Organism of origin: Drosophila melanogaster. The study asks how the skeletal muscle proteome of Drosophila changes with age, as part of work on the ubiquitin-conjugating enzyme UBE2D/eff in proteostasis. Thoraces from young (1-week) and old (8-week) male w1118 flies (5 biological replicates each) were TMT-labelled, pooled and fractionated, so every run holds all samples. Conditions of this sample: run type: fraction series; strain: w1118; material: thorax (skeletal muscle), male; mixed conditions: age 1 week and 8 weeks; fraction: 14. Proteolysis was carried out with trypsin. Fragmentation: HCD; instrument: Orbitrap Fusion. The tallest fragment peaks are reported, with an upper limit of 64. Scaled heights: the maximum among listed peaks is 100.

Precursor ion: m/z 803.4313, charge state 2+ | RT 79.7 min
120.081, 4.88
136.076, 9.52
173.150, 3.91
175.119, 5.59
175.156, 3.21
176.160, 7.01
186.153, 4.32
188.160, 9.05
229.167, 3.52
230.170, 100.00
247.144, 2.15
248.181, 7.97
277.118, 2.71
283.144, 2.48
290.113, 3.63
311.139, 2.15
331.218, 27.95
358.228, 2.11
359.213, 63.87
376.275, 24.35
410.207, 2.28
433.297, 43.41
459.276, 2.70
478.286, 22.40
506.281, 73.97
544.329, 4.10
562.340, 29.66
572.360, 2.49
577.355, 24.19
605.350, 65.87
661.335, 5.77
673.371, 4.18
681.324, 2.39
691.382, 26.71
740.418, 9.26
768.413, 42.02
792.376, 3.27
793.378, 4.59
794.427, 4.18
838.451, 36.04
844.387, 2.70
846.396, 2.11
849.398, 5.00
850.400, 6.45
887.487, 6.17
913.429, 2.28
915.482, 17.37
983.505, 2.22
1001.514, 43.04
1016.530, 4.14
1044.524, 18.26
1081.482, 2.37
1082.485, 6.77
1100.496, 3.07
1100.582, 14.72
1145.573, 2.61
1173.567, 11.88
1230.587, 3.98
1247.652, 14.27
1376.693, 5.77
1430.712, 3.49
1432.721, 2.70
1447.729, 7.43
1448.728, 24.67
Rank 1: [+229.1629]-EFVYFEEGK[+229.1629]
Chance of being right: 99%
Mods: a TMT 6/10/11-plex tag on the N-terminus and a TMT 6/10/11-plex tag on K9
Elemental formula: C71[13C]8H114N12[15N]2O21
Calculated monoisotopic mass: 1604.8492 Da
Explained intensity: 84%
Backbone bonds with an ion: 8 of 8
Measured neutral mass: 1604.848 Da
Order not shown by the fragments: none
Matched peaks: 376.275 y1, 433.297 y2, 562.340 y3, 691.382 y4, 838.451 y5, 1001.514 y6, 1100.582 y7, 1247.652 y8, 359.213 b1, 506.281 b2, 605.350 b3, 768.413 b4, 915.482 b5, 1044.524 b6, 1173.567 b7, 1230.587 b8, 544.329 y3-H2O, 673.371 y4-H2O, 983.505 y6-H2O, 331.218 a1, 478.286 a2, 577.355 a3, 740.418 a4, 887.487 a5, 1016.530 a6, 1145.573 a7, 794.427 precursor-H2O++, 247.144 int FV, 277.118 int FE, 283.144 int YF-CO, 311.139 int YF, 410.207 int FVY, 120.081 immonium F, 136.076 immonium Y, 230.170 intact tag